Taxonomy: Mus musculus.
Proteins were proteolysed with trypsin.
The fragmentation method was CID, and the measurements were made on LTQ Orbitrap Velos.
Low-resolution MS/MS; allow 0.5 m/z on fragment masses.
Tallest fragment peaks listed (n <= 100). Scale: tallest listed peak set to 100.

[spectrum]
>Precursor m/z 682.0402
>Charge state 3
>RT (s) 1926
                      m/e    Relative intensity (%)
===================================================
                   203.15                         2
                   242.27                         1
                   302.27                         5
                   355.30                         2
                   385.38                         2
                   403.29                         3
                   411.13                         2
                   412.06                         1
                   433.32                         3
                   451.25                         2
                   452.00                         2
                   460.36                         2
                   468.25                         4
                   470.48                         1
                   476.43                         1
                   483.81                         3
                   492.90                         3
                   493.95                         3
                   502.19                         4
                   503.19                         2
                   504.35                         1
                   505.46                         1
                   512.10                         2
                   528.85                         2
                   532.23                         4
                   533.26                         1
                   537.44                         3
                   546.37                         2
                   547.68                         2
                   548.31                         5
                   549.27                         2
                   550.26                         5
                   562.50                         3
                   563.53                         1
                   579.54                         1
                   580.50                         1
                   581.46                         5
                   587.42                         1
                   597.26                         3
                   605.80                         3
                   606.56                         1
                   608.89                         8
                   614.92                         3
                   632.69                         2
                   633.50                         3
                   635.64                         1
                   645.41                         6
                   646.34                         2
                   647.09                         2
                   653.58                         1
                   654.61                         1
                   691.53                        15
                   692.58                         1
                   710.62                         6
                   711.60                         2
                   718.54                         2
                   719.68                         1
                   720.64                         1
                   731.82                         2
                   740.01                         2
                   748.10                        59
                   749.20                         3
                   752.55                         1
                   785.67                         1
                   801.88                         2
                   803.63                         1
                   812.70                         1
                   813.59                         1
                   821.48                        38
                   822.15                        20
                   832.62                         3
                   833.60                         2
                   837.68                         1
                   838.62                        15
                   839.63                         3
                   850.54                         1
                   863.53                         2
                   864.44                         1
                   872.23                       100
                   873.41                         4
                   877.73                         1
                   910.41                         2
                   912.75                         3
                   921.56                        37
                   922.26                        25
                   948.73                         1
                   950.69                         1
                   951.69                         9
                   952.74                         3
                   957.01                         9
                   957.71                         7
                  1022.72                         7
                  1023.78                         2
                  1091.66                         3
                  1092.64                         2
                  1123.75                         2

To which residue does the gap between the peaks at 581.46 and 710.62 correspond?
Between the peaks lies a gap of 129.16, matching glutamate (E), for which the residue mass is 129.04.

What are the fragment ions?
{"y4": 581.46, "y5": 710.62, "y6": 838.62, "y7": 951.69, "y9^2": 562.50, "y12^2": 691.53, "y13^2": 748.10, "y14^2": 821.48, "y15^2": 872.23, "y17^2": 957.01, "b3": 302.27, "b4": 403.29, "b5": 550.26, "b6-H2O": 645.41, "b9 or y16^2": 921.56, "b6-H2O 13C": 646.34, "y5 13C": 711.60, "y6 13C": 839.63, "y7 13C": 952.74}

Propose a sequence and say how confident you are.
MAVTFIGNSTAIQELFK(+8)R(+10)
Confidence in the match: near certain

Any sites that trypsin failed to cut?
No.

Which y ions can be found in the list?
y4, y5, y6, y7, y9, y12, y13, y14, y15 and y17.

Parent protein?
Tubulin beta-5 chain (Tubb5, P99024), residues 363 to 380.